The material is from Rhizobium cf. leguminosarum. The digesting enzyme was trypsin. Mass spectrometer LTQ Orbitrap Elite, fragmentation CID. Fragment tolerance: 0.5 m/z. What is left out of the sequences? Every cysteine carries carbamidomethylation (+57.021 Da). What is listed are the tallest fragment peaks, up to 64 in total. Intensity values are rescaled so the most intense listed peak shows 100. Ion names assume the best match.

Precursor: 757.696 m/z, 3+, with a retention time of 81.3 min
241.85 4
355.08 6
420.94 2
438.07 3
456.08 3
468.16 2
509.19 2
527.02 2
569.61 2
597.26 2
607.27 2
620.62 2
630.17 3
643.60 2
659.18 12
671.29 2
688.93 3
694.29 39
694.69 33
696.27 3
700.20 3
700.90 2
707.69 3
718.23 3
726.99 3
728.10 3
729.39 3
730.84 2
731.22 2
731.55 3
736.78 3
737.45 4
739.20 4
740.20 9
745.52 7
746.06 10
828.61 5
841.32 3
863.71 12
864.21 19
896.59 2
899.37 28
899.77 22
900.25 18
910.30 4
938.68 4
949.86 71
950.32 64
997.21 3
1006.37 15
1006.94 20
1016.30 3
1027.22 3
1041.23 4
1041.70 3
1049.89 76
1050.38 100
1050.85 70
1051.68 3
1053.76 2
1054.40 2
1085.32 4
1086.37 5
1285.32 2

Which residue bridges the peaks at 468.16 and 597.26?
The gap amounts to 129.10; the matching residue is glutamate (E) at residue mass 129.04.

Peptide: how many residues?
Number of residues: 20.

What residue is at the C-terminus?
The residue is lysine (K).

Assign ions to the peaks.
y4 = 468.16, y5 = 597.26, y7 = 841.32, y13^2 = 828.61, y14^2 = 864.21, y15^2 = 899.37, y16^2 = 949.86, y18^2 = 1050.38, b8 = 745.52, y6-18 or y18-18^3 = 694.29, b18^2 or y17^2 = 1006.37

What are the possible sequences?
{"TASITAAELEQEWEDEAHLK": 0.99}